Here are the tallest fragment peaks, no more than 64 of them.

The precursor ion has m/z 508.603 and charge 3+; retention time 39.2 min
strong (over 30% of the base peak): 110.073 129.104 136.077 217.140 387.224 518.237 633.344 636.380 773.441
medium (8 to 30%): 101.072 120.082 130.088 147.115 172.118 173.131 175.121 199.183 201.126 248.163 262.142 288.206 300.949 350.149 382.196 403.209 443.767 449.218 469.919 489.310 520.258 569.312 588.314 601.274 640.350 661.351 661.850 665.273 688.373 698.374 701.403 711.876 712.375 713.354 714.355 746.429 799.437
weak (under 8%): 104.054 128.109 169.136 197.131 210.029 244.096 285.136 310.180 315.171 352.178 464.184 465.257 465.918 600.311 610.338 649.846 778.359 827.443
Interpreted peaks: y1 175.121, y4 403.209, y5 518.237, y6 665.273, y7 778.359, b6 633.344, b7 746.429, y6-64 601.274, y8-64 827.443, immonium M 104.054, immonium H 110.073
Peptide: IPDHVAIIM[Oxidation]DGNGR (0.90)
PTMs: oxidation on M9 | Elemental formula: C64H106N20O21S | Calculated monoisotopic mass: 1522.7562 Da | Observed mass: 1522.787 Da | Order taken from the database: I1-A6, G11-G13

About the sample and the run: Conditions of this sample: material: bacterial cells; medium: meat simulation medium; time: exponential growth phase. Digest: trypsin. Instrument = Q Exactive HF-X; fragmentation = HCD.